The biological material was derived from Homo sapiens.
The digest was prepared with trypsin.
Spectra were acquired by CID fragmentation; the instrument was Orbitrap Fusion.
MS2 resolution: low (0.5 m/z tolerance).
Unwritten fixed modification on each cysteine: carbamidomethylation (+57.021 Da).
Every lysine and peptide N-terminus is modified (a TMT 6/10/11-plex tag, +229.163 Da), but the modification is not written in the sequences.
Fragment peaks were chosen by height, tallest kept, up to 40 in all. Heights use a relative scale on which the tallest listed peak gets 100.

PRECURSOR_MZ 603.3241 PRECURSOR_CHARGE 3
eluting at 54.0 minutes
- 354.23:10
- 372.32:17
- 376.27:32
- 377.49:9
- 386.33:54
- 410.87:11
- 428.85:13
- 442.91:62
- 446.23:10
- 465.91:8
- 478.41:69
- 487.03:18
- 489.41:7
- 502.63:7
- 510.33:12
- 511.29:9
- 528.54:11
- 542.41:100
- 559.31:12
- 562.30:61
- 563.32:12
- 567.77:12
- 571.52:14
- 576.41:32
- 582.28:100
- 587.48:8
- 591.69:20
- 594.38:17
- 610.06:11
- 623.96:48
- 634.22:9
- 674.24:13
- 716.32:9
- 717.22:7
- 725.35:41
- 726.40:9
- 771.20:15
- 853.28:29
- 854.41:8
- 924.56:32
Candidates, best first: {"AM[+15.9949]GEHLAQYWK": "99%"}
Molecular formula: C77[13C]8H128N18[15N]2O21S
Mass error: +0.7 ppm
Bonds covered: 7 of 10
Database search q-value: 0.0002
Organism: Homo sapiens
Ions assigned: 376.27: y1, 386.33: b5^2, 442.91: b6^2, 478.41: b7^2, 542.41: b8^2, 562.30: y2, 563.32: y2 iso1, 623.96: b9^2, 634.22: b4, 725.35: y3, 726.40: y3 iso1, 771.20: b5, 853.28: y4, 854.41: y4 iso1, 924.56: y5